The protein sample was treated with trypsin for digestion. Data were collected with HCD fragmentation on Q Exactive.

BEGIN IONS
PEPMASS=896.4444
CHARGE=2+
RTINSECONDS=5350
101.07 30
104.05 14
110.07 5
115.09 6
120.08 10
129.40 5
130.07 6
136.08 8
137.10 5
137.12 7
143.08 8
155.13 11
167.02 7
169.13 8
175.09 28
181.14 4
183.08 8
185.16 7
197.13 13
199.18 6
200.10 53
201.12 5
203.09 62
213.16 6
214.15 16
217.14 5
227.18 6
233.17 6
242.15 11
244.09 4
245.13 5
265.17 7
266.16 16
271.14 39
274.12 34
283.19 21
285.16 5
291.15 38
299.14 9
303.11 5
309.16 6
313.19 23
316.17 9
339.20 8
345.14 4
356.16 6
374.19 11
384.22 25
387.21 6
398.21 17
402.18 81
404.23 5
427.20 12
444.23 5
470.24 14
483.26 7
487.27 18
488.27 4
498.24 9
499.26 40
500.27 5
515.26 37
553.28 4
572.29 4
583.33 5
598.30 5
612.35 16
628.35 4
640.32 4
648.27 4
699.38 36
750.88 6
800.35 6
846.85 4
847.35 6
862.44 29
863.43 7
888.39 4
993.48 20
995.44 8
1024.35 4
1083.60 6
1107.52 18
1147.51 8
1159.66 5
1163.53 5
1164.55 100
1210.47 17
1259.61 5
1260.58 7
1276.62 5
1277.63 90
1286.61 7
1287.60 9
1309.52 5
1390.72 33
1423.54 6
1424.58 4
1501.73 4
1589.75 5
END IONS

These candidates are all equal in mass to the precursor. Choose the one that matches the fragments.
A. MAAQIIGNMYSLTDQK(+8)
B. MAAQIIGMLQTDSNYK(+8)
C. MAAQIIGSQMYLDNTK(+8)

Candidate A.

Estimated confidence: near certain
What each peak is: 101.07 immonium Q, 104.05 immonium M, 115.09 AA-CO internal, 136.08 immonium Y, 137.12 y1-H2O, 143.08 AA internal, 155.13 y1, 175.09 a2, 199.18 II-CO internal, 200.10 AQ internal, 201.12 SL internal, 203.09 b2, 214.15 QI-CO internal, 227.18 II internal, 242.15 QI internal, 244.09 DQ internal, 265.17 y2-H2O, 266.16 y2-NH3, 271.14 AAQ internal, 274.12 b3, 283.19 y2, 285.16 IGN internal, 303.11 GNM internal, 313.19 AQI internal, 345.14 TDQ internal, 374.19 a4, 384.22 AAQI internal, 398.21 y3, 402.18 b4, 487.27 a5, 498.24 b5-NH3, 499.26 y4, 515.26 b5, 612.35 y5, 628.35 b6, 699.38 y6, 750.88 y13-H2O^2, 862.44 y7, 993.48 y8, 1107.52 y9, 1147.51 y10-NH3, 1163.53 b11-NH3, 1164.55 y10, 1277.63 y11, 1390.72 y12